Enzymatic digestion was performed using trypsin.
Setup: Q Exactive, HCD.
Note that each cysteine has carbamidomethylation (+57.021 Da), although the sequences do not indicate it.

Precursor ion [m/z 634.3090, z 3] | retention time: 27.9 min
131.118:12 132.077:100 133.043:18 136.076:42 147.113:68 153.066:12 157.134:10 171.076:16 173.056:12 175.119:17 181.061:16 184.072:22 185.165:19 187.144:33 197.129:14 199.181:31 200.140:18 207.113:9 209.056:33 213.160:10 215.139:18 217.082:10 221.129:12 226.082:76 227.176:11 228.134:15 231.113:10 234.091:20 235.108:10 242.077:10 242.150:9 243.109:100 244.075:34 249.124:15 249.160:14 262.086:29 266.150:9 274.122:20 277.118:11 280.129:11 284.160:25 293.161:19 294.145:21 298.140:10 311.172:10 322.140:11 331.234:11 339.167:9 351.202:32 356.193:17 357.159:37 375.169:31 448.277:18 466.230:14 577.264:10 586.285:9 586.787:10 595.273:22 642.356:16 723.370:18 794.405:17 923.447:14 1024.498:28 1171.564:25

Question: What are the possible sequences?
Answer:
#1 NQICTIFTEAKEDGFK (prob. 0.99)

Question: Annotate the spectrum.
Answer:
mz,ion
133.043,imm(C(cam))
147.113,y(1)+
226.082,b(2)-NH3+
243.109,b(2)+
298.140,y(5)++
339.167,b(3)-NH3+
351.202,y(3)+
356.193,b(3)+
357.159,int(ICT-H2O)
375.169,int(ICT)
466.230,y(4)+
577.264,y(5)-H2O+
586.285,y(10)++
586.787,y(10)++ iso1
595.273,y(5)+
723.370,y(6)+
794.405,y(7)+
923.447,y(8)+
1024.498,y(9)+
1171.564,y(10)+

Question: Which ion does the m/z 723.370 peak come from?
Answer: Ion: y(6)+. m/z: 723.370. Corresponds to the last 6 residues (KEDGFK), charge 1+.

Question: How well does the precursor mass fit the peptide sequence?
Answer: The computed m/z is 634.3085; the error is therefore +0.8 ppm.

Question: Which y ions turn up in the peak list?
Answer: y1, y3, y4, y5, y6, y7, y8, y9 and y10.

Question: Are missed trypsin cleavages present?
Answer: 1; cleavage was missed after K11.